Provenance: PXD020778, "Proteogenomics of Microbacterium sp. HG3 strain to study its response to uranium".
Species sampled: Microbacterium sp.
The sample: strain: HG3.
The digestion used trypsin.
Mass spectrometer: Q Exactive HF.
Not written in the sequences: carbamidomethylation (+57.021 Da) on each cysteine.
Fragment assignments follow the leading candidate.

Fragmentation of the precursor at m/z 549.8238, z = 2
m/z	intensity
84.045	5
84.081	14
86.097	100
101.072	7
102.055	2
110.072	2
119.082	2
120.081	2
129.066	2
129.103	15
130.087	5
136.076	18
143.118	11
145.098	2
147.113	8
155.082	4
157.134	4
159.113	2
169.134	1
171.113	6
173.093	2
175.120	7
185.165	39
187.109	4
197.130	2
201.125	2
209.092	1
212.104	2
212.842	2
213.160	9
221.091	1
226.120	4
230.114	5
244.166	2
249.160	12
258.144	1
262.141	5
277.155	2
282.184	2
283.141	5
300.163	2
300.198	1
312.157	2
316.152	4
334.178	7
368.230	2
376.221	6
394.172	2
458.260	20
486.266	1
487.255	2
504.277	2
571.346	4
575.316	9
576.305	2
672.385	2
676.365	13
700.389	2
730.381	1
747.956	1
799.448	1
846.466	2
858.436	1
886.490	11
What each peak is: 147.113 -> y1 +K; 262.141 -> y2 +D; 458.260 -> y4 +PV; 571.346 -> y5 +I; 700.389 -> y6 +Q[+0.9840]; 886.490 -> y8 +SV; 213.160 -> b2 +VI; 129.103 -> y1-H2O; 130.087 -> y1-NH3; 282.184 -> b3-H2O; 185.165 -> a2; 159.113 -> internal SV-CO; 169.134 -> internal PV-CO; 187.109 -> internal SV; 197.130 -> internal PV; 201.125 -> internal IS; 312.157 -> internal PVD; 316.152 -> internal SVQ[+0.9840]; 84.081 -> imm. K-NH3; 86.097 -> imm. L/I
Suggested sequence: VISVQ[+0.9840]IPVDK
Confidence: 0.99
Modified residues: deamidation on Q5; Formula: C50H87N11O16; Calculated mass: 1097.6332 Da; Measured neutral mass: 1097.633 Da; Residues the ladder does not order: V1-I2, S3-V4, P7-V8